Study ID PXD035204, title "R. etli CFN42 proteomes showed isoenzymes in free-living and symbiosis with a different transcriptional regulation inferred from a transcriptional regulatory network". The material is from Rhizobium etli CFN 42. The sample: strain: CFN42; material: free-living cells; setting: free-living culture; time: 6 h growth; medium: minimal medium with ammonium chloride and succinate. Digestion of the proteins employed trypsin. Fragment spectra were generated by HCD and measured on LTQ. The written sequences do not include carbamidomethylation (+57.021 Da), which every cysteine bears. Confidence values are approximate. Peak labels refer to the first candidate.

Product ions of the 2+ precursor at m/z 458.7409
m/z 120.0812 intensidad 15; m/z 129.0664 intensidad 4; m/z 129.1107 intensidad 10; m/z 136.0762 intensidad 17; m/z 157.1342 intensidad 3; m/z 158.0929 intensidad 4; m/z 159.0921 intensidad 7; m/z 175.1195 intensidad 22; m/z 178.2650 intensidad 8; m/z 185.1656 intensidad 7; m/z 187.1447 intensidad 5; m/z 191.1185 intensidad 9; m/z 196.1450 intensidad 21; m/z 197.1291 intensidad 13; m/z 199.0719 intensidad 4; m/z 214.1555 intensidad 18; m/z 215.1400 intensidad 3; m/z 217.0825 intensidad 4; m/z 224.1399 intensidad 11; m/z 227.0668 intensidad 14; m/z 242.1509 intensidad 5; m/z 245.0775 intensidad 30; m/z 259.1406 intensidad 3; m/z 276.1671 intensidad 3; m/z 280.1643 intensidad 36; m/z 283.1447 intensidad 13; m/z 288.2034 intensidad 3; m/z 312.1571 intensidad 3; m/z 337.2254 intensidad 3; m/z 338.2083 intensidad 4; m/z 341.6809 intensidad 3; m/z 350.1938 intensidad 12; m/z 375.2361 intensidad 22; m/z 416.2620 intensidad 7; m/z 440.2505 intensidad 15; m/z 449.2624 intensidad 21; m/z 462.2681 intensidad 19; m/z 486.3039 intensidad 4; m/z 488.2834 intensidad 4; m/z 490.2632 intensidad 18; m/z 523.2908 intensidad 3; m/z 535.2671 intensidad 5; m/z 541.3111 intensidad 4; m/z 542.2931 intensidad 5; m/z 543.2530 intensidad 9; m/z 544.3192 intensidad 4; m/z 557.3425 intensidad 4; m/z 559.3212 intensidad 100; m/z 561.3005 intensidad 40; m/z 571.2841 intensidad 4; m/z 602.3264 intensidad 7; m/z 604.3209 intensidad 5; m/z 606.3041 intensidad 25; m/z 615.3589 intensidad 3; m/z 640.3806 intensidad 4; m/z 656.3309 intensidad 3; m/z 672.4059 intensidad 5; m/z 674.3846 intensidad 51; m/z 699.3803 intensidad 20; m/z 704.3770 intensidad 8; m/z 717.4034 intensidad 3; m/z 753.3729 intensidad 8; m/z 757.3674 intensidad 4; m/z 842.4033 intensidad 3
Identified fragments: 175.1195 y1; 288.2034 y2; 375.2361 y3; 462.2681 y4; 559.3212 y5; 280.1643 y5++; 672.4059 y6; 245.0775 b2; 158.0929 y1-NH3; 541.3111 y5-H2O; 542.2931 y5-NH3; 227.0668 b2-H2O; 217.0825 a2
Candidate peptides: {"EDIPSSLR": 0.99}
Elemental formula: C38H65N11O15
Calculated mass: 915.4662 Da
Mass error: +1.2 ppm
Bond coverage: 6 of 7
From protein: Hypothetical conserved protein (RHE_CH01438, Q2KA95)
Residues: 136-143
Precursor neutral mass: 915.467 Da
Order taken from the database: E1-D2